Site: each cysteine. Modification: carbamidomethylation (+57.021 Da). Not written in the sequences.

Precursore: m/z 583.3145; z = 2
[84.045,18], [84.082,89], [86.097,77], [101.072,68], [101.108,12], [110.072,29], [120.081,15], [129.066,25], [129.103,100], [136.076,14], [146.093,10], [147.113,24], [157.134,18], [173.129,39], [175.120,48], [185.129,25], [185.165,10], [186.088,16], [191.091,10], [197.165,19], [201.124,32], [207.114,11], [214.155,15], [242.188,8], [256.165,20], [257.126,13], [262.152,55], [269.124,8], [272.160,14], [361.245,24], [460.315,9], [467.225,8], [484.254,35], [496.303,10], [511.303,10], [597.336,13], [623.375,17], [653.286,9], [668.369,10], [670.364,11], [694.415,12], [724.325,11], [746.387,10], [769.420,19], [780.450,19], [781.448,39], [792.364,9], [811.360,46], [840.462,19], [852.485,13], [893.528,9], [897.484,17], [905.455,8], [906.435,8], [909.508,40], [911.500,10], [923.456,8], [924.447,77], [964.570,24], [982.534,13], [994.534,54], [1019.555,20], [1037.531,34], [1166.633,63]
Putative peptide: AGQGASAYVTLK
Est. probability: 99%
Could also be: none found
Mass error: +0.5 ppm; Intensity explained: 40%; Bond coverage: 10 of 11; Protein match: Leucine-responsive regulatory protein (lrp2, A0ABY3Z2S8); Measured neutral mass: 1164.614 Da; Order not fixed by the main ion series: A1-G2
Peaks accounted for:
[84.045,18] imm Q-NH3, [84.082,89] imm K-NH3, [86.097,77] imm L/I, [101.072,68] a2, [101.108,12] imm K, [110.072,29] ?, [120.081,15] ?, [129.066,25] b2, [129.103,100] y1-H2O, [136.076,14] imm Y, [146.093,10] ?, [147.113,24] y1, [157.134,18] ?, [173.129,39] ?, [175.120,48] ?, [185.129,25] ?, [185.165,10] ?, [186.088,16] ?, [191.091,10] ?, [197.165,19] ?, [201.124,32] ?, [207.114,11] ?, [214.155,15] ?, [242.188,8] y2-H2O, [256.165,20] ?, [257.126,13] b3, [262.152,55] ?, [269.124,8] ?, [272.160,14] ?, [361.245,24] y3, [460.315,9] y4, [467.225,8] ?, [484.254,35] ?, [496.303,10] ?, [511.303,10] ?, [597.336,13] ?, [623.375,17] y5, [653.286,9] ?, [668.369,10] ?, [670.364,11] ?, [694.415,12] y6, [724.325,11] ?, [746.387,10] ?, [769.420,19] ?, [780.450,19] ?, [781.448,39] y7, [792.364,9] ?, [811.360,46] ?, [840.462,19] ?, [852.485,13] y8, [893.528,9] ?, [897.484,17] ?, [905.455,8] ?, [906.435,8] b10, [909.508,40] y9, [911.500,10] ?, [923.456,8] ?, [924.447,77] ?, [964.570,24] ?, [982.534,13] ?, [994.534,54] ?, [1019.555,20] y10-H2O, [1037.531,34] ?, [1166.633,63] ?

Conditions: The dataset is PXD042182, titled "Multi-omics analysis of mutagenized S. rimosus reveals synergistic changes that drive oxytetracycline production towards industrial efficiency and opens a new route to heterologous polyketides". This sample is of Streptomyces rimosus subsp. rimosus origin. enzyme=trypsin. Analysis was carried out on Q Exactive HF. Where isotope peaks gave a fragment's charge, it was converted to its singly charged m/z.